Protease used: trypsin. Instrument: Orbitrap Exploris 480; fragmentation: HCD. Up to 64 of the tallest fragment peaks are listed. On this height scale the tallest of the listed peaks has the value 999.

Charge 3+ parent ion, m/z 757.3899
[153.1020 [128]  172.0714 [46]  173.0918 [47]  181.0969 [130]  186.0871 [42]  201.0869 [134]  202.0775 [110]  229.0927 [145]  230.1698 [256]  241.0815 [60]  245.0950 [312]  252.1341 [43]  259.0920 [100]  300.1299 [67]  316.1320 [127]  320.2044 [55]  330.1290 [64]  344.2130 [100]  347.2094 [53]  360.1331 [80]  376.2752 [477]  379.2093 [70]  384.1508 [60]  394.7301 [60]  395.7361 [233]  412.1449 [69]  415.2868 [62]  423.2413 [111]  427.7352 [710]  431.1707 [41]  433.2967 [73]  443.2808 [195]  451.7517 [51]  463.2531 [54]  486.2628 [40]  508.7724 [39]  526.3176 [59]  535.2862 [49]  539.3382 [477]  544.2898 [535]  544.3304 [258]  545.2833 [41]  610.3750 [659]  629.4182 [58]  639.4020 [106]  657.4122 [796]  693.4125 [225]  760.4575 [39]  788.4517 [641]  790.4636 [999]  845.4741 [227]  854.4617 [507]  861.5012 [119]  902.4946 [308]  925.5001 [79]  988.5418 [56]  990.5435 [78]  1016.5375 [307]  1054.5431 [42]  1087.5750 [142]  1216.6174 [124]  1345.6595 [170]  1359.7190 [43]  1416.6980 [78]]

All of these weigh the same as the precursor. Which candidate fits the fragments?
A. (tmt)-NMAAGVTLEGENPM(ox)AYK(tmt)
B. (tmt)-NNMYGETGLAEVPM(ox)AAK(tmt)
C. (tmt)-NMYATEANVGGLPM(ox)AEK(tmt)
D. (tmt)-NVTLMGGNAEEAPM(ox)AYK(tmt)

D, (tmt)-NVTLMGGNAEEAPM(ox)AYK(tmt).

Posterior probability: 99%
Interpreted peaks:
mz,ion
376.2752,y1
539.3382,y2
610.3750,y3
379.2093,y4 2+
854.4617,y5
427.7352,y5 2+
925.5001,y6
463.2531,y6 2+
1054.5431,y7
344.2130,b1
443.2808,b2
544.3304,b3
657.4122,b4
788.4517,b5
845.4741,b6
902.4946,b7
1016.5375,b8
1087.5750,b9
1216.6174,b10
1345.6595,b11
1416.6980,b12
693.4125,y4-CH4SO
347.2094,y4-CH4SO 2+
790.4636,y5-CH4SO
395.7361,y5-CH4SO 2+
861.5012,y6-CH4SO
990.5435,y7-CH4SO
526.3176,b3-H2O
639.4020,b4-H2O
415.2868,a2
629.4182,a4
760.4575,a5
988.5418,a8
172.0714,internal-GN
173.0918,internal-AE-CO
186.0871,internal-NA
201.0869,internal-AE
229.0927,internal-GGN
241.0815,internal-EE-H2O
245.0950,internal-PM(ox)
259.0920,internal-EE
300.1299,internal-GGNA
316.1320,internal-APM(ox)
330.1290,internal-AEE
360.1331,internal-MGGN
230.1698,intact tag